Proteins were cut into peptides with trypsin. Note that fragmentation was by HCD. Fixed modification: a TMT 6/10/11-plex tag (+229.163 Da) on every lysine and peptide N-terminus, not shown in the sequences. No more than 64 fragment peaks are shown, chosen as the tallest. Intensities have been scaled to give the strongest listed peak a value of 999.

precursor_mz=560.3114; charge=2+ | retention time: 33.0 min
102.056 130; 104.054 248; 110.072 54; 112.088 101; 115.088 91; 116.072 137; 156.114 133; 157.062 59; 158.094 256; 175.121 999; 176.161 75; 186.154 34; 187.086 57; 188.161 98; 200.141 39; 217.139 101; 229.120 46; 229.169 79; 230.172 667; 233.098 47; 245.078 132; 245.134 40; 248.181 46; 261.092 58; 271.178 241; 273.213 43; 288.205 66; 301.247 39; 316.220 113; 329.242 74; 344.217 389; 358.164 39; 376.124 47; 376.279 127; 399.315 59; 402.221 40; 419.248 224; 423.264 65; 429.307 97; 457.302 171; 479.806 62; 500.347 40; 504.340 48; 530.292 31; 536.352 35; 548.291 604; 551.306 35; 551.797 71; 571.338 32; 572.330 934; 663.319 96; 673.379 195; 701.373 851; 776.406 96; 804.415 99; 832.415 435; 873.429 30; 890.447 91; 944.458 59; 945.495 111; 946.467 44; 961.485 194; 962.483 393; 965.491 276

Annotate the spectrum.
y1 +R (175.12), y2 +L (288.21), y3 +M (419.25), y4 +E (548.29), y5 +D (663.32), y6 +I (776.41), b1 +N (344.22), b2 +I (457.30), b3 +D (572.33), b4 +E (701.37), b5 +M (832.42), b6 +L (945.50), y1-NH3 (158.09), y2-NH3 (271.18), y3-NH3 (402.22), a1 (316.22), a2 (429.31), a4 (673.38), a5 (804.42), precursor-H2O++ (551.31), precursor-NH3++ (551.80), int ML-CO (217.14), int ID (229.12), int EM-CO (233.10), int DE (245.08), int ML (245.13), int EM (261.09), int IDE (358.16), imm. E (102.06), imm. M (104.05), imm. R-NH3 (112.09), intact tag (230.17)

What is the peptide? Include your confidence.
  NIDEMLR: 99%